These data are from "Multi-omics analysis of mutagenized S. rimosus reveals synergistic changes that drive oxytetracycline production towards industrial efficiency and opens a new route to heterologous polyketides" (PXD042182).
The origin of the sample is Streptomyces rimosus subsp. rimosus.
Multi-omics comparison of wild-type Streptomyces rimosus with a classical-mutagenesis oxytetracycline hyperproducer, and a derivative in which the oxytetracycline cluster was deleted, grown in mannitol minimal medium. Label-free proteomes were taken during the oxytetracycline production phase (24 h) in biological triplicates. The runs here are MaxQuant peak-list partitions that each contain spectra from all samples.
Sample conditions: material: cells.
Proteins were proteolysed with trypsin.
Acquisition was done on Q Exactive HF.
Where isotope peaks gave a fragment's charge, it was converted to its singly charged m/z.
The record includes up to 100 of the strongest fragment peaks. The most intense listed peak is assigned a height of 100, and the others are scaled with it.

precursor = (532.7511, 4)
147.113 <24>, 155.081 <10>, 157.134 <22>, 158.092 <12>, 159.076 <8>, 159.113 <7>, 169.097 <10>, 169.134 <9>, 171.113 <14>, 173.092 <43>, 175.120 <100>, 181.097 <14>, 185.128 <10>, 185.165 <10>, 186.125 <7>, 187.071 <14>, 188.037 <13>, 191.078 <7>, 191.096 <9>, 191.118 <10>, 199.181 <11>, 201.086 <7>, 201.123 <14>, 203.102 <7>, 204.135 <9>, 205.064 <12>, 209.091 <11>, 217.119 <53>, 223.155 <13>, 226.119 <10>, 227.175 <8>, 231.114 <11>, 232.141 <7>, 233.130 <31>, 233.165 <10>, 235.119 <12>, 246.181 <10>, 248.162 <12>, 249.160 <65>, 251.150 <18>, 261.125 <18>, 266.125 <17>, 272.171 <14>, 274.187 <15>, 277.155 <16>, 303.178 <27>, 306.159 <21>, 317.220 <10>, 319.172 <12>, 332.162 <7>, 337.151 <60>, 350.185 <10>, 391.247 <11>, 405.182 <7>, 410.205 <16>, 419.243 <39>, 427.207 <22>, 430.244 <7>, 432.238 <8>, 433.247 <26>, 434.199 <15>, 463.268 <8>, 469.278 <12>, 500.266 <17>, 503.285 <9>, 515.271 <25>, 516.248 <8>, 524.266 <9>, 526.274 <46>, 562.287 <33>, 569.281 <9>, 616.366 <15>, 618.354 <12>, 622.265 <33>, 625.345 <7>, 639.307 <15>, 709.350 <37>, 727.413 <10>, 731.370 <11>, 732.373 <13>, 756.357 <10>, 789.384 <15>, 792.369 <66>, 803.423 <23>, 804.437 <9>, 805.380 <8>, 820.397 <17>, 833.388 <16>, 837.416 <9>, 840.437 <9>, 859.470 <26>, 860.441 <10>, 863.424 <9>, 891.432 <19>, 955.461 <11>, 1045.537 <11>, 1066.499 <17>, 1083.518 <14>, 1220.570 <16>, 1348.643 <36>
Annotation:
y_1 +R	175.120
y_3 +HD	427.207
y_4 +V	526.274
y_5 +V	625.345
y_7 +TN	840.437
y_8 +D	955.461
y_9 +Q	1083.518
y_10 +H	1220.570
y_11^2 +G	639.307
y_12 +A	1348.643
y_13^2 +Y	756.357
y_15^2 +GP	833.388
b_2 +YL	277.155
y_1-17	158.092
y_9-17	1066.499
a_2	249.160
internal AGH	266.125
internal PYA	332.162
Call: YLADGPYAGHQDTNVVHDR (0.99)
Chemical formula: C92H134N28O31; Mass error: -0.8 ppm; Share of listed intensity explained: 25%; Bond coverage: 13 of 18; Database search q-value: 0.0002; Organism: Streptomyces rimosus; Precursor neutral mass: 2126.975 Da